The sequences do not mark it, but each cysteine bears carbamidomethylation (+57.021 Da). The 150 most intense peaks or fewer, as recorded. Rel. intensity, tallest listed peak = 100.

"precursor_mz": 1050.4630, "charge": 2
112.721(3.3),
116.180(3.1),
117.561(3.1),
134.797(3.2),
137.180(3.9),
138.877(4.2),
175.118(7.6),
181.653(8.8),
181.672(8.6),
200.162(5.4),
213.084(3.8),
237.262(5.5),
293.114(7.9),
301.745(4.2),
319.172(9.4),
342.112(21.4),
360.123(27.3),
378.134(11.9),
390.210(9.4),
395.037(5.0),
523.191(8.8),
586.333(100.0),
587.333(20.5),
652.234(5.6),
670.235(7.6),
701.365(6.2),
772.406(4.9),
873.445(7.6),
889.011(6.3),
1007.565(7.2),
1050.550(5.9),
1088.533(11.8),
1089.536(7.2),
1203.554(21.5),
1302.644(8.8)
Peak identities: {"175.12": "y1", "319.17": "y3", "390.21": "y4", "586.33": "y6", "701.37": "y7", "772.41": "y8", "873.45": "y9", "1088.53": "y11", "1203.55": "y12", "1302.64": "y13", "378.13": "b3", "670.24": "b5", "213.08": "b2-H2O", "360.12": "b3-H2O", "523.19": "b4-H2O", "652.23": "b5-H2O", "293.11": "int YE", "587.33": "y6 isotope", "1089.54": "y11 isotope"}
Possible identities:
  [Acetyl]-TSM[Oxidation]YEQVDTNTADPVAGSR: almost certain
PTMs: acetylation on the N-terminus and oxidation on M3
Elemental formula: C85H134N24O36S
Monoisotopic mass: 2098.9113 Da
Intensity explained: 74%
Protein match: Conserved protein (Rv3075c, I6YF40)
Protein positions: 2-20
Taxon: Mycobacterium tuberculosis
Residues the ladder does not order: T1-M3, Y4-E5, T9-N10, P14-V15, G17-S18

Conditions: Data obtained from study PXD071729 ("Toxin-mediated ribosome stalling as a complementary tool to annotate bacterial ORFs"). The sample originates from Mycobacterium tuberculosis H37Rv. Proteolysis: trypsin. Source instrument: Orbitrap Eclipse.